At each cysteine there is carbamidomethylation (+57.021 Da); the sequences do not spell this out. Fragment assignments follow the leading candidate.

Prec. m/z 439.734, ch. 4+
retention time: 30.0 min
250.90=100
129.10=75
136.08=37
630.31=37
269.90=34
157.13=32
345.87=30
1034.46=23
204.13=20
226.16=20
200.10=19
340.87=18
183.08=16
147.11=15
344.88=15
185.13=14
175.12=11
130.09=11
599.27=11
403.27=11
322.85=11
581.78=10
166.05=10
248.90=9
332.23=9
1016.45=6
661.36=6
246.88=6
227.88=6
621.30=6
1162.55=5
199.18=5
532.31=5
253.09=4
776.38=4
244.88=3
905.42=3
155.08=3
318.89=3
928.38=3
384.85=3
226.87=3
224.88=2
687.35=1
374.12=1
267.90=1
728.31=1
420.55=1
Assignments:
y1-18	129.10
y1-17	130.09
y1	147.11
b2-17	183.08
b2	200.10
y2	204.13
y3	332.23
internal EED	374.12
y4	403.27
y11(3+)	420.55
y5	532.31
y10(2+)	581.78
internal PKEED	599.27
y11-18(2+)	621.30
y11(2+)	630.31
y6	661.36
internal PKEEDE	728.31
y7	776.38
y8	905.42
y9-18	1016.45
y9	1034.46
y10	1162.55
Call: AQAILPKEEDEEAKGK (prob. 99%)
Chemical formula: C75H126N20O28
Monoisotopic mass: 1754.9050 Da
Intensity explained: 44%
Observed mass: 1754.907 Da

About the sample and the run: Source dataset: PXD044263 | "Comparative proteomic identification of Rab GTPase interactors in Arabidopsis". This one is from Arabidopsis thaliana. Protein cleavage by trypsin. The instrument used was Q Exactive.